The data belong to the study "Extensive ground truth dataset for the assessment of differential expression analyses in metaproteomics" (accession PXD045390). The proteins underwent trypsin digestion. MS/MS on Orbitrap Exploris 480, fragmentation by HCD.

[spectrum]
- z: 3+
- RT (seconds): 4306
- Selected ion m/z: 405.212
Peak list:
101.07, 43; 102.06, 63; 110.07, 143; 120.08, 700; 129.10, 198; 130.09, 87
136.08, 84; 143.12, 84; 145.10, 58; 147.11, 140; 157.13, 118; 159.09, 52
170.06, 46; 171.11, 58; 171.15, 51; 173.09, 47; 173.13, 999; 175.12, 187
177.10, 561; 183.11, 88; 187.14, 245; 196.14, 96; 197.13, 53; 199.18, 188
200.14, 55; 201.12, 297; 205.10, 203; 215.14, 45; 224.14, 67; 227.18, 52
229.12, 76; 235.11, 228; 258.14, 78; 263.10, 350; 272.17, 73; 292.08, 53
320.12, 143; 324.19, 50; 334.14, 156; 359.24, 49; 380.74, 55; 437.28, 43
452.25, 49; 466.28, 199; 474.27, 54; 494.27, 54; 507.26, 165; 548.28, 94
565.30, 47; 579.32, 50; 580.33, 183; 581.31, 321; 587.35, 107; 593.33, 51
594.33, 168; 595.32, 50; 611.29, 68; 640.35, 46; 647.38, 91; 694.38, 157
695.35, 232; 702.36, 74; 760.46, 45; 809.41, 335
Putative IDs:
1) SLGFDIDYRK - high, 99%
Modifications: none
Theoretical neutral mass: 1212.6139 Da
Matched intensity: 62%
Order taken from the database: S1-L2, Y8-R9
Peak labels: 173.13 -> a2; 120.08 -> imm. F; 177.10 -> internal-GF-CO; 263.10 -> internal-FD; 809.41 -> y6; 581.31 -> y4; 201.12 -> b2; 235.11 -> internal-FD-CO; 205.10 -> internal-GF; 466.28 -> y3; 129.10 -> y1-H2O; 507.26 -> y8²⁺; 694.38 -> y5; 320.12 -> internal-GFD; 147.11 -> y1; 548.28 -> internal-IDYR; 183.11 -> b2-H2O; 130.09 -> y1-NH3; 143.12 -> internal-LG-CO; 136.08 -> imm. Y; 258.14 -> b3; 229.12 -> internal-DI; 171.11 -> internal-LG